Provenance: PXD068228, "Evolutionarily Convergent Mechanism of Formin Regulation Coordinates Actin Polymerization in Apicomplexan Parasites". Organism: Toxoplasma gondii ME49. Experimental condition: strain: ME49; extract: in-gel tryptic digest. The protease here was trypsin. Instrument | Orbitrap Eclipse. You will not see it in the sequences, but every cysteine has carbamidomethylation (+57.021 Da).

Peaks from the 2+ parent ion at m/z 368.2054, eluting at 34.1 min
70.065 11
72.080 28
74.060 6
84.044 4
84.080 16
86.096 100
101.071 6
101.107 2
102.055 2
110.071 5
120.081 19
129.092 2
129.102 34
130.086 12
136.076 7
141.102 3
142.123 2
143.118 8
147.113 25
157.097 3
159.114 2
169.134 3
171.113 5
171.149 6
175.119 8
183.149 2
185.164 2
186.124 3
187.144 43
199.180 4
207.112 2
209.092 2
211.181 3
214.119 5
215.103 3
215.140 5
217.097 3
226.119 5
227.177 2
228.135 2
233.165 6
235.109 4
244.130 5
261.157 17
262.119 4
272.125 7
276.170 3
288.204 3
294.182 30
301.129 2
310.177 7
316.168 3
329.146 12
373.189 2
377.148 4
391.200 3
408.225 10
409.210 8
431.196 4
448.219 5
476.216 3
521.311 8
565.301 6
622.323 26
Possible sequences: {"LGGVDFK": 0.99}
Modifications: none; Error: -0.1 ppm; Backbone bonds with an ion: 6 of 6; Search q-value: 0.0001; Measured neutral mass: 734.396 Da; Stretches of unproven order: none
Matched peaks:
m/z 72.080: imm(V)
m/z 84.080: imm(K-NH3)
m/z 86.096: imm(L/I)
m/z 101.107: imm(K)
m/z 120.081: imm(F)
m/z 129.102: y1-H2O
m/z 130.086: y1-NH3
m/z 143.118: a2
m/z 147.113: y1
m/z 157.097: GV internal
m/z 171.113: b2
m/z 214.119: GGV internal
m/z 215.103: VD internal
m/z 228.135: b3
m/z 272.125: GVD internal
m/z 276.170: y2-H2O
m/z 294.182: y2
m/z 329.146: GGVD internal
m/z 391.200: y3-H2O
m/z 409.210: y3
m/z 565.301: y5
m/z 622.323: y6